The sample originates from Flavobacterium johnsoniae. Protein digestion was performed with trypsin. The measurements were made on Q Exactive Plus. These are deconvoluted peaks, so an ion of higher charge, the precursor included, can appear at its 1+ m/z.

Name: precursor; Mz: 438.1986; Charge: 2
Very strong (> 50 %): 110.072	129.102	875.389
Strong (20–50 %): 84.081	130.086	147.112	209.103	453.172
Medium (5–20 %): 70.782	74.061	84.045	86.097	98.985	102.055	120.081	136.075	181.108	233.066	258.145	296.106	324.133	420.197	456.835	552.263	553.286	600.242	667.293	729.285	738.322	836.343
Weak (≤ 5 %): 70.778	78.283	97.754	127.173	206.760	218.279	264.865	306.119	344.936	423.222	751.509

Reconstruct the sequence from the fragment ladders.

The neutral mass is 874.383 Da for the 2+ precursor at m/z 438.1986.

y ladder from the C-terminus, baseline water + proton = 19.018:
y1 147.112: +128.094 = K
y3 423.222: +276.110 = tentatively E + F, order unknown
y4 552.263: +129.041 = E
y5 667.293: +115.030 = D
y6 738.322: +71.029 = A
Last y ion to whole peptide (MH+): 137.07 = H

Series: b; read from: N-terminus; start: a proton (1.007):
b2 209.103: +208.096 = tentatively A + H, order unknown
b3 324.133: +115.030 = D
b4 453.172: +129.039 = E
b5 600.242: +147.070 = F
b6 729.285: +129.043 = E
The gap from the last b ion to the whole peptide (MH+, less water) is 128.09, which corresponds to K

The matched peptide reads HADEFEK and has a calculated mass of 874.382 Da.

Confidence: 0.99
Peak labels: 110.072 (immonium H); 875.389 (prec); 129.102 (y1-H2O); 84.081 (immonium K-NH3); 147.112 (y1); 209.103 (b2); 130.086 (y1-NH3); 453.172 (b4); 600.242 (b5); 102.055 (immonium E); 181.108 (a2); 120.081 (immonium F); 258.145 (y2-H2O); 738.322 (y6); 324.133 (b3); 552.263 (y4); 729.285 (b6); 667.293 (y5); 84.045 (immonium E-H2O); 306.119 (b3-H2O); 423.222 (y3)